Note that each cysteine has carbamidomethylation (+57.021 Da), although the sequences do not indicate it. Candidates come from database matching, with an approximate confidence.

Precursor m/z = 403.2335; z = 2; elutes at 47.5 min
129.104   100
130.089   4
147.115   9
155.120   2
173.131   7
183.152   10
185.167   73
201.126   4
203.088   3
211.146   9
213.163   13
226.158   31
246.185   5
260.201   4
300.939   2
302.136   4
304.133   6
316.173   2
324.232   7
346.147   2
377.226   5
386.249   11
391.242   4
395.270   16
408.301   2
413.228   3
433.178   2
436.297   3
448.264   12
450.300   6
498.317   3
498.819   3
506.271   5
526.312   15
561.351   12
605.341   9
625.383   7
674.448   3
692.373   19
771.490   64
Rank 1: LSVDMLK (90%)
PTMs: none; Chemical formula: C35H64N8O11S; Error: +13.5 ppm; Matched intensity: 33%; Backbone bonds with an ion: 6 of 6; Measured neutral mass: 804.452 Da; Peptide ends: one end was not made by the enzyme
Peak assignments:
147.115  y1
260.201  y2
391.242  y3
506.271  y4
605.341  y5
692.373  y6
201.126  b2
129.104  y1-H2O
130.089  y1-NH3
173.131  a2

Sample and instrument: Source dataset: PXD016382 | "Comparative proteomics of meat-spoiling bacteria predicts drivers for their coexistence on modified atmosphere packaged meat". Sample details: material: bacterial cells; medium: meat simulation medium; time: exponential growth phase. Peptides were generated by digestion with trypsin. The mass spectrometer used was Q Exactive HF-X, with HCD as the fragmentation method.